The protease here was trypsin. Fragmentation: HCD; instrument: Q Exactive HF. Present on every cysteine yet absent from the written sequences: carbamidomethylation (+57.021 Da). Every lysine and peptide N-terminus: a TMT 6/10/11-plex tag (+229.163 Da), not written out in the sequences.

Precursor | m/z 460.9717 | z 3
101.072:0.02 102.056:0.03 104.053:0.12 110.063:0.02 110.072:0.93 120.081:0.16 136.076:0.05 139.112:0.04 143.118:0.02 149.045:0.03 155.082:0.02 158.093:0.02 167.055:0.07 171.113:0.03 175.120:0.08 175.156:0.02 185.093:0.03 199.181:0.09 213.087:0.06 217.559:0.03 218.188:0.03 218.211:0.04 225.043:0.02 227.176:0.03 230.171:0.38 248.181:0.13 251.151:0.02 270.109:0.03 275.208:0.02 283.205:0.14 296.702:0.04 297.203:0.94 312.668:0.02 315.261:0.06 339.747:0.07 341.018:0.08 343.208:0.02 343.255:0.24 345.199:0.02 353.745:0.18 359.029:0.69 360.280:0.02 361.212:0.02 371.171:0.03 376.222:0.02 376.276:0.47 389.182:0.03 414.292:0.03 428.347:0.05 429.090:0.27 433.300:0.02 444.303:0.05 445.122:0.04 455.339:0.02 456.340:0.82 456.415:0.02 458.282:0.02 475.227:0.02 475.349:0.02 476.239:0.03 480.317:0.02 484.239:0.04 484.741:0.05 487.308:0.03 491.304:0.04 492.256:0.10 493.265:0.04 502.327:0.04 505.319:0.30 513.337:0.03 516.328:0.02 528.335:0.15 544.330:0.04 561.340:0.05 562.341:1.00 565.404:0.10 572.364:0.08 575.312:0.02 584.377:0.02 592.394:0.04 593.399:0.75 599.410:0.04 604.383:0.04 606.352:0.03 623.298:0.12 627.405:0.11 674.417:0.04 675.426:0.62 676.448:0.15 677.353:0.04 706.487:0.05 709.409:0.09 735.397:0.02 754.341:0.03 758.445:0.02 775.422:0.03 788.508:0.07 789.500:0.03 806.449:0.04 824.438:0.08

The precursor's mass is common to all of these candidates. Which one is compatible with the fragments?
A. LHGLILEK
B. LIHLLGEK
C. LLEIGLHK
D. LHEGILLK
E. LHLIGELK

LIHLLGEK (B). The counts of b and y ions that match are 4 for A, 11 for B, 4 for C, 3 for D and 9 for E.

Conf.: firm, 99%
What each peak is: y1 (376.276), y2 (505.319), y3 (562.341), y4 (675.426), y5 (788.508), b1 (343.255), b2 (456.340), b3 (593.399), b3++ (297.203), b4 (706.487), b4++ (353.745), y2-H2O (487.308), y3-H2O (544.330), a1 (315.261), a2 (428.347), a3 (565.404), int LG-CO (143.118), int LG (171.113), int LL-CO (199.181), int LL (227.176), int IH (251.151), imm. E (102.056), imm. H (110.072), tag ion (230.171)